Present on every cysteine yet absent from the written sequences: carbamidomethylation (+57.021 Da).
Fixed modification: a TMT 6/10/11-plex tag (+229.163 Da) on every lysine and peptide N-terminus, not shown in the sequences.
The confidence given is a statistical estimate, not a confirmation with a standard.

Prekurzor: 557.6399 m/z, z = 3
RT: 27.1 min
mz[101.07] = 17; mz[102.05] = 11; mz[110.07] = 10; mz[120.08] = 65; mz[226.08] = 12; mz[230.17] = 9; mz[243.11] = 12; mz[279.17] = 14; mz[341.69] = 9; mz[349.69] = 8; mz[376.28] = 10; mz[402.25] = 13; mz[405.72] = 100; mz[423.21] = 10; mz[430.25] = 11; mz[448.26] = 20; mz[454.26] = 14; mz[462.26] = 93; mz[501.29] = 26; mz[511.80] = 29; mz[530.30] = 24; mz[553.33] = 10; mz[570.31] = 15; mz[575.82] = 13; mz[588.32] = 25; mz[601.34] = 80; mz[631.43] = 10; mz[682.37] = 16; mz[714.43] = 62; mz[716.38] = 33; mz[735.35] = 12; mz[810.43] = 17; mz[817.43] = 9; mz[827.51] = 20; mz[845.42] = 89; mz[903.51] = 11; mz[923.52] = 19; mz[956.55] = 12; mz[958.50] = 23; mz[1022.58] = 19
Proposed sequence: SHVEQLVQNQFI, secure
Modifications: only the fixed ones
Molecular formula: C72[13C]4H120N19[15N]O22
Calculated mass: 1669.8991 Da
Share of listed intensity explained: 47%
From protein: Threonine synthase-like 1 (THNSL1, Q8IYQ7)
Protein's organism: Homo sapiens
Fragment matches:
405.72	b(5)^2
462.26	b(6)^2
120.08	imm F
511.80	b(7)^2
1022.58	b(7)
923.52	b(6)
101.07	imm Q
810.43	b(5)
682.37	b(4)
454.26	b(2)
279.17	y(2)
575.82	b(8)^2
243.11	int(QN)
102.05	imm E
110.07	imm H
553.33	b(3)
230.17	whole tag
341.69	b(4)^2

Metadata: The sample comes from Homo sapiens. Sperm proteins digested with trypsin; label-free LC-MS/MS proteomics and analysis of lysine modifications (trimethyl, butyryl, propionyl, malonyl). The sample: material: sperm from semen; clinical group: normal. The protease used was trypsin. Instrument and fragmentation method: Orbitrap Fusion, HCD.